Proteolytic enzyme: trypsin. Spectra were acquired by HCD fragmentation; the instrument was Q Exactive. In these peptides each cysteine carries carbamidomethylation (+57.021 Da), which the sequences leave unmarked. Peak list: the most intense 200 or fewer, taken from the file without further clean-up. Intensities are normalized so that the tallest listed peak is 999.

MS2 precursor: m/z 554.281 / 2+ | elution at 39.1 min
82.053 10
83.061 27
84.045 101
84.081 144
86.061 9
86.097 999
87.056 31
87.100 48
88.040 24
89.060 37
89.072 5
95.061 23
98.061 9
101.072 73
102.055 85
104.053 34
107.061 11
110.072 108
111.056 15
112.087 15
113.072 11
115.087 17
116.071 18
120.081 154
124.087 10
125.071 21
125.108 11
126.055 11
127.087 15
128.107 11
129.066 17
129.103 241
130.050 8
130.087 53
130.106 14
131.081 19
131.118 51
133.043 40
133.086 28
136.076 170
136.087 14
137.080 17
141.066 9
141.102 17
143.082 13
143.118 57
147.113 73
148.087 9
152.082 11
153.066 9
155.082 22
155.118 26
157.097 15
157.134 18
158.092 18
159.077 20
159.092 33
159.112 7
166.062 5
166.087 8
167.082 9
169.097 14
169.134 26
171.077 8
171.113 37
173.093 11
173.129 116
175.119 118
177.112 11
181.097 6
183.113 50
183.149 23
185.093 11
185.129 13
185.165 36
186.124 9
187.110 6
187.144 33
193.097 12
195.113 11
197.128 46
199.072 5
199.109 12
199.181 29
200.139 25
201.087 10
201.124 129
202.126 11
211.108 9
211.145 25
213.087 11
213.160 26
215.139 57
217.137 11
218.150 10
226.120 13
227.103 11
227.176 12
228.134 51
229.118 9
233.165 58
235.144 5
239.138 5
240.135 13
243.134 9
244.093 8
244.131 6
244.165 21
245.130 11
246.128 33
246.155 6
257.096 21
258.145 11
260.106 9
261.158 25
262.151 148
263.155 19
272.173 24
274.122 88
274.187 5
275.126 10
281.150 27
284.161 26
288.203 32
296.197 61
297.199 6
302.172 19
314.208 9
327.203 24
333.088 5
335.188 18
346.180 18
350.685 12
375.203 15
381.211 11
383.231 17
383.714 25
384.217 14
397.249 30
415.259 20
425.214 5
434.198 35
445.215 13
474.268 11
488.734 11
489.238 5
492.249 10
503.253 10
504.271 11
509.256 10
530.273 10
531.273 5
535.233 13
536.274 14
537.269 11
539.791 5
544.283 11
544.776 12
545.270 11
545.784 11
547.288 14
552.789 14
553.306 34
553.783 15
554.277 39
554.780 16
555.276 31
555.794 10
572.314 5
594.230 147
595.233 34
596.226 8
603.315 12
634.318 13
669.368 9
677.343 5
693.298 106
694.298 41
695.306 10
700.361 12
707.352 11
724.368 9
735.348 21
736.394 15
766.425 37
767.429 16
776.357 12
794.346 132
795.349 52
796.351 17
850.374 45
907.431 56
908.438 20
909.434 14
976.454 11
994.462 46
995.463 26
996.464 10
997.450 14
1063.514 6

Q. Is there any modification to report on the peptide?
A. No, none to report.

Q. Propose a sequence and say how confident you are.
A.
* LSLTVCGDSR (99%)

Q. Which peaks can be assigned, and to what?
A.
86.097  Imm-L/I
87.100  Imm-L/I isotope
88.040  Imm-D
112.087  Imm-R-NH3
133.043  Imm-C(cam)
158.092  y1-NH3
173.129  a2
175.119  y1
183.113  b2-H2O
187.144  internal-LT-CO
197.128  internal-LT-H2O
201.124  b2
202.126  b2 isotope
215.139  internal-LT
260.106  internal-VC
262.151  y2
263.155  y2 isotope
284.161  internal-SLT-H2O
296.197  b3-H2O
297.199  b3-H2O isotope
302.172  internal-SLT
314.208  b3
333.088  internal-CGD
397.249  b4-H2O
415.259  b4
434.198  y4
445.215  y8-H2O++
488.734  y9-H2O++
489.238  y9-H2O++ isotope
545.270  parent-H2O++
554.277  parent++
554.780  parent++ isotope
594.230  y5
595.233  y5 isotope
693.298  y6
694.298  y6 isotope
695.306  y6 2nd isotope
794.346  y7
795.349  y7 isotope
796.351  y7 2nd isotope
907.431  y8
908.438  y8 isotope
909.434  y8 2nd isotope
976.454  y9-H2O
994.462  y9
995.463  y9 isotope
996.464  y9 2nd isotope

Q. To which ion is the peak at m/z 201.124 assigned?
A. m/z 201.124 is assigned as b2, that is, the first 2 residues (LS), charge 1+.

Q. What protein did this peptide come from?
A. Glypican-2 (GPC2, Q8N158, Homo sapiens), residues 408 to 417.

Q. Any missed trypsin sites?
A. No missed cleavages.